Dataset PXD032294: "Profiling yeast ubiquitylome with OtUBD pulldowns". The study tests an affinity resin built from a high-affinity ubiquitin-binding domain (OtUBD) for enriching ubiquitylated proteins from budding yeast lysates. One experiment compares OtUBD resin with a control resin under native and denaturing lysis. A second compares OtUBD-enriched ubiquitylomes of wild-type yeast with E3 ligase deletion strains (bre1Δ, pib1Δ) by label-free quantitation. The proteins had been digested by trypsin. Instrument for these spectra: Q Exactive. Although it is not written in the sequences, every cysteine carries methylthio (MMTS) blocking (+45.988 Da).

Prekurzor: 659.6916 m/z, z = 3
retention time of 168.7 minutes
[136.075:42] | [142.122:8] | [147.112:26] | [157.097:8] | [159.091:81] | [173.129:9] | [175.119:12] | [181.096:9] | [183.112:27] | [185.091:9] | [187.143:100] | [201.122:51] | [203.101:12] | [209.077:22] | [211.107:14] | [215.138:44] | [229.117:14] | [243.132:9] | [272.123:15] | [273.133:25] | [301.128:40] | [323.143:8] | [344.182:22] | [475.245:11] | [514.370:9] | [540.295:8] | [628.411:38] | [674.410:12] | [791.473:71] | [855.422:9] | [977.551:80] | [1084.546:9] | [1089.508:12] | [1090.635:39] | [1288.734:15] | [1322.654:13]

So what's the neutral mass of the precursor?
The m/z less the proton mass (1.00728), all multiplied by 3, is 1976.053 Da.

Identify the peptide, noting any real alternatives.
TTSVWNPTLWYNLLLR
How sure: almost certain
Not ruled out: none

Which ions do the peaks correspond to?
immonium Y 136.075
immonium W 159.091
y1 175.119
b2-H2O 185.091
internal TL-CO 187.143
b2 203.101
internal TL 215.138
b3-H2O 272.123
internal WN-CO 273.133
internal WN 301.128
y4 514.370
y5 628.411
y6 791.473
y7 977.551
y8 1090.635
y10 1288.734